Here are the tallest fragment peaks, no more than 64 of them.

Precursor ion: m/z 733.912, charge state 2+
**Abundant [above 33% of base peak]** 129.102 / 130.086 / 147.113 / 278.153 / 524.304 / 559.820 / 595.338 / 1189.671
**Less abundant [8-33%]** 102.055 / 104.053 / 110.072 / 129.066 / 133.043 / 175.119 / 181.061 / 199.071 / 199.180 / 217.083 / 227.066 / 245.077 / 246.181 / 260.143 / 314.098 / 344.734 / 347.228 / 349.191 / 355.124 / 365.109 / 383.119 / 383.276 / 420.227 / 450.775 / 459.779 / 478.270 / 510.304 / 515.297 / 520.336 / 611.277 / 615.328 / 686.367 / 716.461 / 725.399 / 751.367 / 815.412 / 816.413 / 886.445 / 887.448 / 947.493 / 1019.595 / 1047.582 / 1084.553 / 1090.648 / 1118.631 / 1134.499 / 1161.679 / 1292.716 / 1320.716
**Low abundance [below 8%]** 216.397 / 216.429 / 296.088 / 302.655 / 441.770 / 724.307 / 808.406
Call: IIRHPVTTEAAMK (0.99)
Modified residues: none; Monoisotopic mass: 1465.8075 Da; Explained intensity: 66%; Cleavages seen: 8 of 12; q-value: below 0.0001; Protein: 60S ribosomal protein L23a (EmuJ_000556100, A0A068Y7Q0); Taxon: Echinococcus multilocularis; Measured neutral mass: 1465.809 Da; Order not fixed by the main ion series: I1-R3, P5-V6
Peak assignments: 102.055: imm E | 104.053: imm M | 110.072: imm H | 129.102: y1-H2O | 130.086: y1-NH3 | 147.113: y1 | 199.180: a2 | 260.143: y2-H2O | 278.153: y2 | 349.191: y3 | 383.276: b3 | 420.227: y4 | 450.775: b8-H2O^2+ | 459.779: b8^2+ | 515.297: b9-H2O^2+ | 520.336: b4 | 524.304: b9^2+ | 559.820: b10^2+ | 595.338: b11^2+ | 716.461: b6 | 725.399: prec-NH3^2+ | 751.367: y7 | 947.493: y9 | 1084.553: y10 | 1118.631: b10 | 1161.679: a11 | 1189.671: b11 | 1292.716: a12 | 1320.716: b12
Likely interfering peptide: EDSSC[Carbamidomethyl]AEAHMTVK (2+), giving 245.077: b2 | 246.181: y2 | 347.228: y3 | 478.270: y4 | 615.328: y5 | 686.367: y6 | 815.412: y7 | 886.445: y8

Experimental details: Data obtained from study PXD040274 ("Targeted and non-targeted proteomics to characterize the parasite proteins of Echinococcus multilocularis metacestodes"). The sample analysed here came from Echinococcus multilocularis. Conditions of this sample: material: metacestode vesicle tissue; method: nanoLC C18, Q Exactive, data-dependent label-free. Proteins were subjected to digestion with trypsin. The spectra were recorded with HCD fragmentation.